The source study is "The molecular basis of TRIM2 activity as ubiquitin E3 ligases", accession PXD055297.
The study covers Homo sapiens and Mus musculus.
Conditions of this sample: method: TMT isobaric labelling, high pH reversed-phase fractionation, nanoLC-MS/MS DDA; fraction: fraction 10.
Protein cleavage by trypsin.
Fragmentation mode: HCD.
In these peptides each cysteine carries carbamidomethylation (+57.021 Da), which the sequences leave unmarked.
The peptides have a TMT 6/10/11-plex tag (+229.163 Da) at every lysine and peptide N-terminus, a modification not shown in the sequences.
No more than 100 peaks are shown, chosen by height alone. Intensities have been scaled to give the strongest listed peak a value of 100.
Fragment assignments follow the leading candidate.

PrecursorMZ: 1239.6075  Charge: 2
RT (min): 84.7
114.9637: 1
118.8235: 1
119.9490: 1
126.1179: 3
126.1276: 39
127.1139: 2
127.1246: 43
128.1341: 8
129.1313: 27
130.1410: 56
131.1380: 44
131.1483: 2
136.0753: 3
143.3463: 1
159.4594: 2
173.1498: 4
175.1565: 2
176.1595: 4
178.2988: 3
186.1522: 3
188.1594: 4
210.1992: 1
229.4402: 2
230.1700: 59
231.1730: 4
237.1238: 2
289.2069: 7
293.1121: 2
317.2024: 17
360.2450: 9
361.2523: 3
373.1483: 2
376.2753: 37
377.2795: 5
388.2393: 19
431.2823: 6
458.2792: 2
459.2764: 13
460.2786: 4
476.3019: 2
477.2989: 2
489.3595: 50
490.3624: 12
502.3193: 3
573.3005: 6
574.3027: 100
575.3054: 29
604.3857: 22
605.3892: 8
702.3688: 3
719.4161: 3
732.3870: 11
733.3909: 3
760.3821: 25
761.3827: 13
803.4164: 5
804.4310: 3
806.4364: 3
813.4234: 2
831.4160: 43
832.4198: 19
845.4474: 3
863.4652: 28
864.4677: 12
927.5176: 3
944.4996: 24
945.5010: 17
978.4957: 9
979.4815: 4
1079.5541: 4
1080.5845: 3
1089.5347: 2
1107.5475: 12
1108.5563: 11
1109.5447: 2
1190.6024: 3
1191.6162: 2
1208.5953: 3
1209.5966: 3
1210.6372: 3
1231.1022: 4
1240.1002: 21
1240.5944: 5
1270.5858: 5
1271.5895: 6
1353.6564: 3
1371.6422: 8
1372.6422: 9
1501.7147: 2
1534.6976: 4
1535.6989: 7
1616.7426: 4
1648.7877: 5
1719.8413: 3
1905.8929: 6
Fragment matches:
* 376.2753 = y(1) +K
* 489.3595 = y(2) +L
* 604.3857 = y(3) +D
* 719.4161 = y(4) +D
* 806.4364 = y(5) +S
* 863.4652 = y(6) +G
* 978.4957 = y(7) +D
* 1270.5858 = y(9) +YE
* 1371.6422 = y(10) +T
* 1534.6976 = y(11) +Y
* 317.2024 = b(1) +S
* 388.2393 = b(2) +A
* 459.2764 = b(3) +A
* 574.3027 = b(4) +D
* 760.3821 = b(5) +W
* 831.4160 = b(6) +A
* 944.4996 = b(7) +L
* 1208.5953 = b(9) +YT
* 845.4474 = y(6)-H2O
* 1089.5347 = y(8)-H2O
* 1190.6024 = b(9)-H2O
* 1353.6564 = b(10)-H2O
* 289.2069 = a(1)
* 360.2450 = a(2)
* 431.2823 = a(3)
* 732.3870 = a(5)
* 1231.1022 = parent-NH3++
* 293.1121 = internal-YE
* 373.1483 = internal-ADW
* 136.0753 = Y immonium
* 230.1700 = intact tag
* 126.1179 = reporter
* 126.1276 = reporter
* 127.1246 = reporter
* 128.1341 = reporter
* 129.1313 = reporter
* 130.1410 = reporter
* 131.1380 = reporter
* 131.1483 = reporter
* 231.1730 = intact tag M+1
* 361.2523 = a(2) M+1
* 377.2795 = y(1) M+1
* 460.2786 = b(3) M+1
* 490.3624 = y(2) M+1
* 575.3054 = b(4) M+1
* 605.3892 = y(3) M+1
* 733.3909 = a(5) M+1
* 761.3827 = b(5) M+1
* 832.4198 = b(6) M+1
* 864.4677 = y(6) M+1
* 945.5010 = b(7) M+1
* 1191.6162 = b(9)-H2O M+1
* 1209.5966 = b(9) M+1
* 1271.5895 = y(9) M+1
* 1372.6422 = y(10) M+1
Call: SAADWALYTYEDGSDDLK
Confidence: 99%
Modified residues: only the fixed ones
Chemical formula: C105[13C]8H166N22[15N]2O38
Explained intensity: 85%
Measured neutral mass: 2477.200 Da
Cleavage: one end was not made by the enzyme
Residues whose order the peaks leave open: Y10-E11